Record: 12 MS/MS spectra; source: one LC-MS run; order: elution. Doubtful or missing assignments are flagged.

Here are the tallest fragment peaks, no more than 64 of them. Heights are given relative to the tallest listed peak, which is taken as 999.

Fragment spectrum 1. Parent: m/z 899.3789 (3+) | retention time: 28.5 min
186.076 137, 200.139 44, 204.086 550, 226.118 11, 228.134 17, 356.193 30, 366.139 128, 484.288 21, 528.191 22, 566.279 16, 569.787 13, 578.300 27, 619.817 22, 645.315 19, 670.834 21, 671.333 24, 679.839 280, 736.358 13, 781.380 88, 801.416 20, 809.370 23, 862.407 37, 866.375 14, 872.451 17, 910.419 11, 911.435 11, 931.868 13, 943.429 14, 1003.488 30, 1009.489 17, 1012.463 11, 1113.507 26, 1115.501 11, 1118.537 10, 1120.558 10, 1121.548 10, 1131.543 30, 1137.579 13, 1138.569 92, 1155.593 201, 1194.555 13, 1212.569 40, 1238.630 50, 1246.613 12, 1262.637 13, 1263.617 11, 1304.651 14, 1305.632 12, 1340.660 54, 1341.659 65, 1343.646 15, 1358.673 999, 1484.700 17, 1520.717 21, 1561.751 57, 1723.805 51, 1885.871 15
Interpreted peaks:
186.076 ox HexNAc-H2O
200.139 a2
204.086 ox HexNAc
228.134 b2
356.193 b3
366.139 ox HexHexNAc
484.288 y4
528.191 ox Hex2HexNAc
578.300 Y0^2
679.839 Y1^2
781.380 Y2^2
809.370 b7
862.407 Y3^2
910.419 b8
911.435 y8-17
943.429 Y4^2
1009.489 b9
1155.593 Y0
1358.673 Y1
1561.751 Y2
1723.805 Y3
1885.871 Y4
Proposed peptide: NLQMAN(+1540.53)HTVK
ID confidence: highly likely
Other possibilities: none
Modified residues: an N-glycan of composition HexNAc2Hex7 on N6; Theoretical neutral mass: 2695.1151 Da; Mass error: -0.1 ppm

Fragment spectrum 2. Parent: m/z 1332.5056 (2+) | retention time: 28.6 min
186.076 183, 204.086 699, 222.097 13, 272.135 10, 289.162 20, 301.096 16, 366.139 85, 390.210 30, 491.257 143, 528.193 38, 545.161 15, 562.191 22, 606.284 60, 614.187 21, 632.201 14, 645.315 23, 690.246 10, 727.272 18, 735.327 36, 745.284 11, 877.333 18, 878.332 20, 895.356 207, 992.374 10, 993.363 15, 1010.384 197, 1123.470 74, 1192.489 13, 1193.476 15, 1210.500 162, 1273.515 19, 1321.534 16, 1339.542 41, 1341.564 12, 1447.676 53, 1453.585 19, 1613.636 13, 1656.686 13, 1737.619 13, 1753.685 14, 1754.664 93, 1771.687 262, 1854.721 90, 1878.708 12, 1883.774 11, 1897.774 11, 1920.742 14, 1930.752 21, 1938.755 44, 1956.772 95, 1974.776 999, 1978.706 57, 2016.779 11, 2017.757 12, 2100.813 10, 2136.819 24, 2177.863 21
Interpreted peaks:
186.076 ox HexNAc-H2O
204.086 ox HexNAc
272.135 y2-17
289.162 y2
301.096 b3-18
366.139 ox HexHexNAc
390.210 y3
491.257 y4
528.193 ox Hex2HexNAc
545.161 b5-17
562.191 b5
606.284 y5
632.201 b6-17
735.327 y6
745.284 b7-17
877.333 b8
878.332 y7-17
895.356 y7
992.374 y8-18
993.363 y8-17
1010.384 y8
1123.470 y9
1192.489 y10-18
1193.476 y10-17
1210.500 y10
1321.534 y11-18
1339.542 y11
1453.585 y12
1771.687 Y0
1974.776 Y1
Proposed peptide: GTC(+57.02)N(+892.32)ESIDC(+57.02)EDTTNR
ID confidence: highly likely
Other possibilities: none
Modified residues: carbamidomethylation on C3, an N-glycan of composition HexNAc2Hex3 on N4 and carbamidomethylation on C9; Theoretical neutral mass: 2662.9957 Da; Mass error: +0.4 ppm

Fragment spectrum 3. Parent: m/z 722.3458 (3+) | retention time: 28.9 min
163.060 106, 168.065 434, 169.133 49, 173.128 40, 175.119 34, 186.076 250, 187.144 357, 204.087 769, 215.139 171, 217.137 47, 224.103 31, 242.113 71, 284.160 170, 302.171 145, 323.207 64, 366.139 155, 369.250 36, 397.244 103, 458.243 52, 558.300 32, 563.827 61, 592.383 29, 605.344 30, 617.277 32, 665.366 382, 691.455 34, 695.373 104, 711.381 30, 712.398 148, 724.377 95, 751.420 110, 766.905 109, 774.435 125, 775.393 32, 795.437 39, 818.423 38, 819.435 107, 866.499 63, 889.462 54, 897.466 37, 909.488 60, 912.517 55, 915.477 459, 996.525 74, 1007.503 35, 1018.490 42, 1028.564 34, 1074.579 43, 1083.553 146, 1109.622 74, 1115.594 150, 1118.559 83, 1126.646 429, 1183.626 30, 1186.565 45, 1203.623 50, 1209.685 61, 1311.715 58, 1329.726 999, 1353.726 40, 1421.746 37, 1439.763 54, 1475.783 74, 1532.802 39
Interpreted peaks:
168.065 ox HexNAc-2H2O
186.076 ox HexNAc-H2O
187.144 a2
204.087 ox HexNAc
215.139 b2
284.160 b3-18
302.171 b3
323.207 PPK internal
366.139 ox HexHexNAc
397.244 b4-18
563.827 Y0^2
665.366 Y1^2
695.373 y6-17
712.398 y6
766.905 Y2^2
866.499 b8
912.517 y8
1126.646 Y0
1329.726 Y1
1475.783 Y1+Fuc
1532.802 Y2
Proposed peptide: TISLPPKEN(+1038.38)K
ID confidence: highly likely
Other possibilities: none
Modified residues: an N-glycan of composition HexNAc2Hex3Fuc1 on N9; Theoretical neutral mass: 2164.0145 Da; Mass error: +0.5 ppm

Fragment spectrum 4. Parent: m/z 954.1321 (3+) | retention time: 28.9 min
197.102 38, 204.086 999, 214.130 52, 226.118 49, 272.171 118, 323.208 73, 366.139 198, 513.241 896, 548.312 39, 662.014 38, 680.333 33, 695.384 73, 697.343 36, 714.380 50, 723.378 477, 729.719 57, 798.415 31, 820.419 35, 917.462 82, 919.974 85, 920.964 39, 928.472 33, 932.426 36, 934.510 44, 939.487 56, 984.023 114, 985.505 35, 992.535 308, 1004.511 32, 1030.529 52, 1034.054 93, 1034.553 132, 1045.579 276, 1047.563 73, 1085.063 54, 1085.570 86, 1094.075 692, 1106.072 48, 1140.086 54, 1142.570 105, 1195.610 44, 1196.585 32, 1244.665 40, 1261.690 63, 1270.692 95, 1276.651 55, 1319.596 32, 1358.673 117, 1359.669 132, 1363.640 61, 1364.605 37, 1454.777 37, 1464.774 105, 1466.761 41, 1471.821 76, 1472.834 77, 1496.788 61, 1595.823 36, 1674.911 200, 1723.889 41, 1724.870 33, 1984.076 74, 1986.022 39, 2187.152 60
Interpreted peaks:
197.102 b2-17
204.086 ox HexNAc
214.130 b2
226.118 PQ internal
323.208 PPK internal
366.139 ox HexHexNAc
513.241 b5
695.384 a7
697.343 y6-17
714.380 y6
723.378 b7
729.719 Y1^3
939.487 y8
992.535 Y0^2
1045.579 b10
1094.075 Y1^2
1195.610 Y2^2
1244.665 y11-17
1261.690 y11
1270.692 b12
1276.651 Y3^2
1471.821 y13
1472.834 y13+i
1496.788 b14
1984.076 Y0
2187.152 Y1
Proposed peptide: GRPSDPLPPKPQPEVQN(+876.32)K
ID confidence: highly likely
Other possibilities: none
Modified residues: an N-glycan of composition HexNAc2Hex2Fuc1 on N17; Theoretical neutral mass: 2859.3761 Da; Mass error: -0.6 ppm

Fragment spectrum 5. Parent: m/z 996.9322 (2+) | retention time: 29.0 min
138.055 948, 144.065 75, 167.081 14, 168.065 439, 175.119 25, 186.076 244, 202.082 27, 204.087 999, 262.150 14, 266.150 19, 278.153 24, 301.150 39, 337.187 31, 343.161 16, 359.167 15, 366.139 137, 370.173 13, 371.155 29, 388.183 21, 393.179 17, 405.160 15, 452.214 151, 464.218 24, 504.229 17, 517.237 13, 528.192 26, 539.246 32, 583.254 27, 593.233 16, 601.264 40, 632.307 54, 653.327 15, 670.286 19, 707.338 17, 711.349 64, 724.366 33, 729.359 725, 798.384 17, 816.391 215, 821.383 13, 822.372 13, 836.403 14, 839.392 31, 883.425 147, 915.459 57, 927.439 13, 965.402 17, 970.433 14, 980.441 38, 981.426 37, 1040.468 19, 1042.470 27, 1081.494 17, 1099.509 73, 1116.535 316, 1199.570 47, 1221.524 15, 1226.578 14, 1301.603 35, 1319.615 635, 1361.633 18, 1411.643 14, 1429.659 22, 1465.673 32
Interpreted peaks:
138.055 ox HexNAc fragment
144.065 ox HexNAc fragment
168.065 ox HexNAc-2H2O
186.076 ox HexNAc-H2O
202.082 b2
204.087 ox HexNAc
266.150 PPA internal
278.153 y2
301.150 b3
337.187 PPAA internal
366.139 ox HexHexNAc
370.173 b4-18
371.155 b4-17
388.183 b4
393.179 y3
452.214 PPAAD internal
464.218 y4
528.192 ox Hex2HexNAc
583.254 PPAADM internal
632.307 y6
653.327 b7
707.338 b8-17
711.349 y7-18
724.366 b8
729.359 y7
798.384 y8-18
816.391 y8
821.383 b9-18
839.392 b9
915.459 y9
970.433 b10
1116.535 Y0
1319.615 Y1
1465.673 Y1+Fuc
Proposed peptide: SN(+876.32)VSPPAADMK
ID confidence: highly likely
Other possibilities: none
Modified residues: an N-glycan of composition HexNAc2Hex2Fuc1 on N2; Theoretical neutral mass: 1991.8504 Da; Mass error: -0.3 ppm

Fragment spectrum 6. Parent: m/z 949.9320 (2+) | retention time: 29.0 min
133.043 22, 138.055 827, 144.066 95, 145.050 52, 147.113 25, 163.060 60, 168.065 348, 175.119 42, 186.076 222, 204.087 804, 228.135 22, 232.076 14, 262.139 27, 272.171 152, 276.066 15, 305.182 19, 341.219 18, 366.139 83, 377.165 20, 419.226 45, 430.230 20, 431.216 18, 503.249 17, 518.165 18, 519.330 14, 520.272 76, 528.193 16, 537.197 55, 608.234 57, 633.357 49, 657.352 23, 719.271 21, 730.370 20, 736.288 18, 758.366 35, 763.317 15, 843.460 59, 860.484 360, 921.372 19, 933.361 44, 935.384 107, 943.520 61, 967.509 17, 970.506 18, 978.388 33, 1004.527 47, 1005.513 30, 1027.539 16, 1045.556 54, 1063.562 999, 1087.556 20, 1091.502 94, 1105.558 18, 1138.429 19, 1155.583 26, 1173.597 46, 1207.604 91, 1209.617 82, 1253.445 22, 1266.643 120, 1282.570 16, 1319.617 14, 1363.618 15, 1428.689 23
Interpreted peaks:
138.055 ox HexNAc fragment
144.066 ox HexNAc fragment
147.113 y1
168.065 ox HexNAc-2H2O
186.076 ox HexNAc-H2O
204.087 ox HexNAc
228.135 b2
305.182 y3
341.219 b3
366.139 ox HexHexNAc
419.226 y4
430.230 ITNT internal
503.249 y5-17
520.272 y5
528.193 ox Hex2HexNAc
633.357 y6
657.352 b6
730.370 y7-17
860.484 Y0
1063.562 Y1
1209.617 Y1+Fuc
1266.643 Y2
1428.689 Y3
Proposed peptide: IN(+1038.38)ITNTGK
ID confidence: highly likely
Other possibilities: none
Modified residues: an N-glycan of composition HexNAc2Hex3Fuc1 on N2; Theoretical neutral mass: 1897.8515 Da; Mass error: -1.1 ppm

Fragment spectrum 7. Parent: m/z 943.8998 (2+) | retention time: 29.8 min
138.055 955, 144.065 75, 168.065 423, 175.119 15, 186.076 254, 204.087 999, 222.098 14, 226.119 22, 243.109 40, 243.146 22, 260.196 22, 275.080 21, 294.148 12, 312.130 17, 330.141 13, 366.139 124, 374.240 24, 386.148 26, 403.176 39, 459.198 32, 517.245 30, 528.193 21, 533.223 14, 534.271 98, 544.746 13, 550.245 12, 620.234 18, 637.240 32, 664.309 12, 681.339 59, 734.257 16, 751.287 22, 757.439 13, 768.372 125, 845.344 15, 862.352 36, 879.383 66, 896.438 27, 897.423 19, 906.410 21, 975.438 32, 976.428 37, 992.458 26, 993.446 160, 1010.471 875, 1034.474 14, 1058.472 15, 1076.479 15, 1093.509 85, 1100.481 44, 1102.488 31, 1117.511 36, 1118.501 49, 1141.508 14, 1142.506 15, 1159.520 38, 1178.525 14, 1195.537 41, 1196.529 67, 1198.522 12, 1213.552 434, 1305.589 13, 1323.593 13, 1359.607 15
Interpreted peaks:
138.055 ox HexNAc fragment
144.065 ox HexNAc fragment
168.065 ox HexNAc-2H2O
186.076 ox HexNAc-H2O
204.087 ox HexNAc
243.109 b2
243.146 NK internal
260.196 y2
275.080 C(+57.02)N internal
312.130 b3-18
330.141 b3
366.139 ox HexHexNAc
374.240 y3
403.176 C(+57.02)NK internal
459.198 b4-18
517.245 y4-17
528.193 ox Hex2HexNAc
534.271 y4
550.245 FC(+57.02)NK internal
637.240 b5
664.309 y5-17
681.339 y5
734.257 b6-17
751.287 b6
768.372 y6
862.352 b7-17
879.383 b7
896.438 y7
1010.471 Y0
1213.552 Y1
1359.607 Y1+Fuc
Proposed peptide: N(+876.32)QSFC(+57.02)NKI
ID confidence: highly likely
Other possibilities: none
Modified residues: an N-glycan of composition HexNAc2Hex2Fuc1 on N1 and carbamidomethylation on C5; Theoretical neutral mass: 1885.7874 Da; Mass error: -1.3 ppm

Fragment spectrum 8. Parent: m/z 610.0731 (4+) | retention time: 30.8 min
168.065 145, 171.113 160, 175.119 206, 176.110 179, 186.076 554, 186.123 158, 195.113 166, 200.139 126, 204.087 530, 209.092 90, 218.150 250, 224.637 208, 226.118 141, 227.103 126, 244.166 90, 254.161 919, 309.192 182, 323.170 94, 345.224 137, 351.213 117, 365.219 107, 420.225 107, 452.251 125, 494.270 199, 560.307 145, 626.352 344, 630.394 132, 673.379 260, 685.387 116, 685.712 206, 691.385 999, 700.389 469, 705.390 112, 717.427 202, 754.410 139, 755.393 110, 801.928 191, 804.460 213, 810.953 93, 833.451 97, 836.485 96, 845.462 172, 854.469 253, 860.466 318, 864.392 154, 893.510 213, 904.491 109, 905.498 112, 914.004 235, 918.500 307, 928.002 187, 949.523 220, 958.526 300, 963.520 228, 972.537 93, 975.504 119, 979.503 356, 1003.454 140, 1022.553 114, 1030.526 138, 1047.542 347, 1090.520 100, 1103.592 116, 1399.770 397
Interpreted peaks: -
Proposed peptide: unknown

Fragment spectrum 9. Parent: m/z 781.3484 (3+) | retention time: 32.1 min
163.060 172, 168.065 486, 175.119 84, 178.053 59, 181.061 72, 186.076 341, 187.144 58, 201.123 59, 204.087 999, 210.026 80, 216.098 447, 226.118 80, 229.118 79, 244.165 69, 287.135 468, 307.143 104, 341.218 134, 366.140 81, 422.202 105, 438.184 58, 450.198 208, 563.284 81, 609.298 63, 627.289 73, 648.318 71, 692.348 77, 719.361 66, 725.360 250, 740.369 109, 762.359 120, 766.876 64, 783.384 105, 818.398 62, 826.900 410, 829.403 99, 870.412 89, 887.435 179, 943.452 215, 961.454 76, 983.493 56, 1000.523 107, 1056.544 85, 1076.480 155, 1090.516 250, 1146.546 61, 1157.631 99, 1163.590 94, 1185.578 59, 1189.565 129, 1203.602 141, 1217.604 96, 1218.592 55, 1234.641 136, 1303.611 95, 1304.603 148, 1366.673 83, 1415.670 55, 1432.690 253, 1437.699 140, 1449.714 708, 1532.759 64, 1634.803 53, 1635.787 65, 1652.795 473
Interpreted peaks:
168.065 ox HexNAc-2H2O
186.076 ox HexNAc-H2O
201.123 DL-28 internal
204.087 ox HexNAc
216.098 b2
229.118 DL internal
287.135 b3
366.140 ox HexHexNAc
422.202 a4
450.198 b4
563.284 b5
609.298 y5-17
692.348 b6-18
725.360 Y0^2
740.369 y6
826.900 Y1^2
870.412 y7-17
887.435 y7
943.452 b8-18
961.454 b8
983.493 y8-17
1000.523 y8
1076.480 b9
1163.590 y9
1189.565 b10
1217.604 y10-17
1303.611 b11
1449.714 Y0
1652.795 Y1
Proposed peptide: SQAYIFNHDLN(+892.32)K
ID confidence: highly likely
Other possibilities: none
Modified residues: an N-glycan of composition HexNAc2Hex3 on N11; Theoretical neutral mass: 2341.0220 Da; Mass error: +0.6 ppm

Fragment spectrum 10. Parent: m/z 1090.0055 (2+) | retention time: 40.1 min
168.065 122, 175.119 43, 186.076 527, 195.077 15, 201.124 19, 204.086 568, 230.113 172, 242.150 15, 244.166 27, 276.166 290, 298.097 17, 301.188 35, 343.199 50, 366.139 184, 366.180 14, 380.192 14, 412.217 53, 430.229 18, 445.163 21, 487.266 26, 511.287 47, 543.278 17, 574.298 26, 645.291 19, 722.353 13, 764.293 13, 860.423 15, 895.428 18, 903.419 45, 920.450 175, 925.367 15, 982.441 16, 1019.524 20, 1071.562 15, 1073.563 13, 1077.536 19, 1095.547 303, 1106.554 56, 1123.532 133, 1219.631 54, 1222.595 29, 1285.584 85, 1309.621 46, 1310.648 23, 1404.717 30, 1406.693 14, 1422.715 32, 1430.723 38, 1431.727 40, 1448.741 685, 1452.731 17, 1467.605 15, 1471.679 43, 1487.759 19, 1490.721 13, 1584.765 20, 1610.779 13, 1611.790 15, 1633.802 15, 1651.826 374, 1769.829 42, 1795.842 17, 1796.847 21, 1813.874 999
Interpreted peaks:
168.065 ox HexNAc-2H2O
175.119 y1
186.076 ox HexNAc-H2O
201.124 IS internal
204.086 ox HexNAc
230.113 b2
242.150 QI internal
276.166 y2
343.199 b3
366.139 ox HexHexNAc
412.217 b4-18
430.229 b4
511.287 b5-18
645.291 PTMLSD internal
722.353 y6
903.419 y8-17
920.450 y8
1019.524 y9
1106.554 y10
1219.631 y11
1448.741 Y0
1651.826 Y1
Proposed peptide: TQISVPTMLSDTR and O-linked sugar of composition HexNAc2Hex2 (+730.264 Da), position not fixed by the fragments
ID confidence: highly likely
Other possibilities: none

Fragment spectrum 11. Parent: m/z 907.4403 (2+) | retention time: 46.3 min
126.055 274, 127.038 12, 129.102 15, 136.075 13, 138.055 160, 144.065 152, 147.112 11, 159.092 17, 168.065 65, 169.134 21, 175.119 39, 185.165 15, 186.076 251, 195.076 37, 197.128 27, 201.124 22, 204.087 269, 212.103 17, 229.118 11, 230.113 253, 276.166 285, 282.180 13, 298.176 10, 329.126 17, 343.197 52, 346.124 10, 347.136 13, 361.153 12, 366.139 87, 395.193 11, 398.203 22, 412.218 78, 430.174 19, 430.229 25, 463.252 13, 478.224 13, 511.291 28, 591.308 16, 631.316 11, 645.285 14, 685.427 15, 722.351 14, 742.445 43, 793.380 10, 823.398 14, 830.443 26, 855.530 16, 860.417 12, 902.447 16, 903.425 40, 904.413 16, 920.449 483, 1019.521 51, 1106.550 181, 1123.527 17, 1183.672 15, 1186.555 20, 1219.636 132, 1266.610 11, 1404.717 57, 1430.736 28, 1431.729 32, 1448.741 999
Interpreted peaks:
138.055 ox HexNAc fragment
144.065 ox HexNAc fragment
168.065 ox HexNAc-2H2O
169.134 VP-28 internal
175.119 y1
186.076 ox HexNAc-H2O
197.128 VP internal
201.124 IS internal
204.087 ox HexNAc
212.103 b2-18
230.113 b2
276.166 y2
298.176 VPT internal
343.197 b3
366.139 ox HexHexNAc
412.218 b4-18
430.229 b4
478.224 y4
511.291 b5-18
591.308 y5
722.351 y6
823.398 y7
902.447 y8-18
903.425 y8-17
920.449 y8
1019.521 y9
1106.550 y10
1219.636 y11
1448.741 Y0
Proposed peptide: TQISVPTMLSDTR + O-linked sugar of composition HexNAc1Hex1 (+365.132 Da) (site open)
ID confidence: highly likely
Other possibilities: none

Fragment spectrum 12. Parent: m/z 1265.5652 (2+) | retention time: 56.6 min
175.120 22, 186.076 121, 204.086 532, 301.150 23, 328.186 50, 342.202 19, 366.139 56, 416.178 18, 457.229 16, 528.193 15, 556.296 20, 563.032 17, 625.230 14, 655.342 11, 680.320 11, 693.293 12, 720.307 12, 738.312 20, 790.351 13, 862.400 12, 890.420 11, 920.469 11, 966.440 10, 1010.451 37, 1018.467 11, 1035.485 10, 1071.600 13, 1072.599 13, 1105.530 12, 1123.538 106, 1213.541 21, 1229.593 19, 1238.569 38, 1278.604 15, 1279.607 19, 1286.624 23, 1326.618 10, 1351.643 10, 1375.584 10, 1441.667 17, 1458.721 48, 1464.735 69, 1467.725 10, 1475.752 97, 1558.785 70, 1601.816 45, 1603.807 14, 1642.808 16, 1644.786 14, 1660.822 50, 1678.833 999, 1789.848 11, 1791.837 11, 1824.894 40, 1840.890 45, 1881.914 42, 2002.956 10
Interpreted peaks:
175.120 y1
186.076 ox HexNAc-H2O
204.086 ox HexNAc
328.186 b3
342.202 DLI internal
366.139 ox HexHexNAc
457.229 DLID internal
528.193 ox Hex2HexNAc
556.296 b5
790.351 y7-17
920.469 y8
1018.467 y9-17
1035.485 y9
1475.752 Y0
1678.833 Y1
1881.914 Y2
Proposed peptide: VDLIDLGLC(+57.02)NSTR plus an N-glycan near 1054 Da; its composition is open
ID confidence: highly likely
Other possibilities: none

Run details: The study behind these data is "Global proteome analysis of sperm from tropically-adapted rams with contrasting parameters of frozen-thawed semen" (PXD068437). The sample derives from Ovis aries. The sample: strain: hair sheep. The protease used was trypsin. Source instrument: Q Exactive Plus.